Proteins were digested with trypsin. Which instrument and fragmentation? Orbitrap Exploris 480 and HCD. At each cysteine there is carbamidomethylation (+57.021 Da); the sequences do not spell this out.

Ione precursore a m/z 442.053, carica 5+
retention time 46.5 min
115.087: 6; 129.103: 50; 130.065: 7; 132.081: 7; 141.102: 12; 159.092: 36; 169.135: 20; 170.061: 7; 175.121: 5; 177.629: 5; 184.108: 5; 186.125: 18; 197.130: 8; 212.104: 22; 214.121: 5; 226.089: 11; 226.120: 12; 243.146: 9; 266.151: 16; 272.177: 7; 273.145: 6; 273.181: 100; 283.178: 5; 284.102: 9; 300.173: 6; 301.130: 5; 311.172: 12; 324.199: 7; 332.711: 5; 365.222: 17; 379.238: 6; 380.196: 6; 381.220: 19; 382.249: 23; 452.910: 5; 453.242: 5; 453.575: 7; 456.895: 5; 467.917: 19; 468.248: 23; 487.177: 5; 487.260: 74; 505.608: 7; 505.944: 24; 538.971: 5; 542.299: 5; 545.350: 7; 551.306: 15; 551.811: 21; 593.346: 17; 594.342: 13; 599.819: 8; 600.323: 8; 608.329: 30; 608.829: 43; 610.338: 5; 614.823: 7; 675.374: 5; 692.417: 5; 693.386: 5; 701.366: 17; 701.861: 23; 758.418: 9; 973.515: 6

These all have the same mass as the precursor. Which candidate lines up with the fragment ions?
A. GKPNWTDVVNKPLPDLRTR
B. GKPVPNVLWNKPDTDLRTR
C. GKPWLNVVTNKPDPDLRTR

B

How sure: 90%
Assignments:
- 159.09: imm W
- 169.14: internal PV-CO
- 175.12: y1
- 184.11: internal PN-CO
- 186.13: b2
- 197.13: internal PV
- 212.10: internal PN
- 214.12: internal NV
- 243.15: internal NK
- 266.15: b3-NH3
- 272.18: internal LW-CO
- 273.18: y4²⁺
- 283.18: b3
- 300.17: internal LW
- 301.13: internal WN
- 311.17: internal VPN
- 365.22: b4-NH3
- 381.22: y6²⁺
- 382.25: b4
- 467.92: y11³⁺
- 468.25: y11³⁺ M+1
- 487.26: y8²⁺
- 505.61: y12³⁺
- 542.30: y9-H2O²⁺
- 545.35: y4
- 551.31: y9²⁺
- 551.81: y9²⁺ M+1
- 593.35: b6
- 599.82: y10-NH3²⁺
- 600.32: y10-NH3²⁺ M+1
- 608.33: y10²⁺
- 608.83: y10²⁺ M+1
- 610.34: internal PNVLW
- 675.37: b7-NH3
- 692.42: b7
- 701.37: y11²⁺
- 701.86: y11²⁺ M+1
- 973.52: y8